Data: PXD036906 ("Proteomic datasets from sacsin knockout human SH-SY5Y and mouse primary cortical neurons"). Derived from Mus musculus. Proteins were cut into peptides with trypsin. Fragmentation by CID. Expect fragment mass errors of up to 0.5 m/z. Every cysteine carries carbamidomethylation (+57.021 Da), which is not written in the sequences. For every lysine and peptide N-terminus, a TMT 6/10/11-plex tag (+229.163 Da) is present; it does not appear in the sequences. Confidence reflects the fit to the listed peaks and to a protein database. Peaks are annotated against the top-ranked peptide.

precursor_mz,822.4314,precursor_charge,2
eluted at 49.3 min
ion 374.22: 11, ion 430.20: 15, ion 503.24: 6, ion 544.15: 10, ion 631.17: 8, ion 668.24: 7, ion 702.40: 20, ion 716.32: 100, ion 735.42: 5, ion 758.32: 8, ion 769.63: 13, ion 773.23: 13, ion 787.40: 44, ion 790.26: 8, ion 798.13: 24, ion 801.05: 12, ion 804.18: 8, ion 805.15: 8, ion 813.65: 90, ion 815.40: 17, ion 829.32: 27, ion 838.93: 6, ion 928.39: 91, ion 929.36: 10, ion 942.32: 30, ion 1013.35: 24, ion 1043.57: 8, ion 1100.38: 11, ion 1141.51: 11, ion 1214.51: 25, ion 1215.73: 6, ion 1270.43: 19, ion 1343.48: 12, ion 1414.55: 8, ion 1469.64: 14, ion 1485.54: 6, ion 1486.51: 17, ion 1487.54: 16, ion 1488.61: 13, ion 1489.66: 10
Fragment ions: 374.22 y3 +QAR | 503.24 y4 +E | 631.17 y5 +Q | 702.40 y6 +A | 815.40 y7 +I | 928.39 y8 +I | 1043.57 y9 +D | 1100.38 y10 +G | 1214.51 y11 +N | 1343.48 y12 +E | 430.20 b2 +AE | 544.15 b3 +N | 716.32 b5 +GD | 829.32 b6 +I | 942.32 b7 +I | 1013.35 b8 +A | 1141.51 b9 +Q | 1270.43 b10 +E | 1469.64 b12 +QA | 813.65 parent-H2O++ | 929.36 y8 13C
Plausible peptides: {"AENGDIIAQEQAR": 0.99}
Backbone bonds with an ion: 11 of 12 | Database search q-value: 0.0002 | Source protein: Dihydropyrimidinase-related protein 3 (Dpysl3, Q62188) | Protein positions: 199-211 | Organism: Mus musculus | Observed mass: 1642.848 Da | Peptide ends: one end was not made by the enzyme